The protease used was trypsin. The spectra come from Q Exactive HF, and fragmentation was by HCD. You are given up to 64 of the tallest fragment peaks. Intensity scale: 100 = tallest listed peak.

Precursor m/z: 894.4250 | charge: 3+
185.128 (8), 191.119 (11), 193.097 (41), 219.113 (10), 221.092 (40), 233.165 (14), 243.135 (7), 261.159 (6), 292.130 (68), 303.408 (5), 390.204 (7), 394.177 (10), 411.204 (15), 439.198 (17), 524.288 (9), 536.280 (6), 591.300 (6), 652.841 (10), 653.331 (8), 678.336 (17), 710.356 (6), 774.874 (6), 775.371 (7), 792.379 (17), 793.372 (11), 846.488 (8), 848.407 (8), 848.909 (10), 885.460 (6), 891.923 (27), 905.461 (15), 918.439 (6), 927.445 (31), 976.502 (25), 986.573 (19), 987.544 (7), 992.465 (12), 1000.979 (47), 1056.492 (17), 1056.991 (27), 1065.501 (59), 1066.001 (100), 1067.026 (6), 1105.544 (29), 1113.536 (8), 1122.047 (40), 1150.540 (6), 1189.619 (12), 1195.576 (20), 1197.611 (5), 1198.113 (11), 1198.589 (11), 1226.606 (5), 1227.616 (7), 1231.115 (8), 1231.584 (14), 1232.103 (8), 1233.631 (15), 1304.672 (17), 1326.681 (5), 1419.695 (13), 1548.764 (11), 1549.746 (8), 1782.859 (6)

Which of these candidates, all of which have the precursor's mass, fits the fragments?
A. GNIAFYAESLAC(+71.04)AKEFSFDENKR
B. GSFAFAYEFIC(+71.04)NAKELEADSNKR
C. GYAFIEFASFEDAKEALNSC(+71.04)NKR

Option C. b and y ions matched in the spectrum: 0 for A, 5 for B and 23 for C.

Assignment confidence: secure, 99%
Annotated peaks: 1066.001 (y18^2+ iso1); 292.130 (b3); 1065.501 (y18^2+); 1000.979 (y17^2+); 193.097 (a2); 221.092 (b2); 1122.047 (y19^2+); 927.445 (y16^2+); 1105.544 (y9); 1056.991 (y18-NH3^2+); 891.923 (y15^2+); 976.502 (y8); 1195.576 (y20^2+); 792.379 (y6); 439.198 (b4); 1056.492 (y18-H2O^2+); 678.336 (y5); 1304.672 (y11); 1233.631 (y10); 905.461 (y7); 411.204 (a4); 233.165 (FI-CO internal); 1419.695 (y12); 992.465 (y17-NH3^2+); 191.119 (AF-CO internal); 219.113 (AF internal); 652.841 (y11^2+); 848.909 (y14^2+ iso1); 1113.536 (y19-NH3^2+); 185.128 (AL internal); 848.407 (y14^2+); 390.204 (FIE internal); 243.135 (IE internal); 775.371 (y13^2+ iso1); 591.300 (y4); 918.439 (y16-H2O^2+); 261.159 (FI internal); 710.356 (y12^2+); 1782.859 (y15); 774.874 (y13^2+)